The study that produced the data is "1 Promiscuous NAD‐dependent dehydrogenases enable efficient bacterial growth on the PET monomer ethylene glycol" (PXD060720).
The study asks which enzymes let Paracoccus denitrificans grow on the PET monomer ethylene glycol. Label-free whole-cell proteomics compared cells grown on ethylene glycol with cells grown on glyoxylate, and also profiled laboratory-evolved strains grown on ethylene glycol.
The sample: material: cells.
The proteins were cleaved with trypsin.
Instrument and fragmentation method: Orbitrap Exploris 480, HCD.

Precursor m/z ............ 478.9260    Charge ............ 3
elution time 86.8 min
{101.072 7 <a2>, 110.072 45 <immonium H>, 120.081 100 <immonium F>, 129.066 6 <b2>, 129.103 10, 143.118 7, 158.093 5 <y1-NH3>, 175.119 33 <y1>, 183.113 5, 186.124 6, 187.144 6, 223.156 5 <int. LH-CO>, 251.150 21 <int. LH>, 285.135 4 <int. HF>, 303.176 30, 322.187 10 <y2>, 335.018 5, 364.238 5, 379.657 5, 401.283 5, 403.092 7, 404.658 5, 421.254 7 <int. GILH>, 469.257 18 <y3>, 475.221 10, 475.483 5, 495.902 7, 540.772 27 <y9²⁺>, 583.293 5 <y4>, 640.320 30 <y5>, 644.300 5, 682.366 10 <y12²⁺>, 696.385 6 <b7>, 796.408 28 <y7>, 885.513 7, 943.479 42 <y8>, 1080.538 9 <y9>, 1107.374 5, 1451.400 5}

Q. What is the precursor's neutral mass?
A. Result 1433.756 Da; calc: (m/z − 1.00728) × 3.

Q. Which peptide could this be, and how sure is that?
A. AGILHFGVGNFFR
Confidence: high

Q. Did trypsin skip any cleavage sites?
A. No site was missed.

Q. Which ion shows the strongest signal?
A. That peak, m/z 120.081, is immonium F: the immonium ion of phenylalanine.

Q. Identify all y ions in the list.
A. y1, y2, y3, y4, y5, y7, y8, y9 and y12.

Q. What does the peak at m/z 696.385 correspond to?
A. m/z 696.385 is due to b7, that is, the first 7 residues (AGILHFG), charge 1+.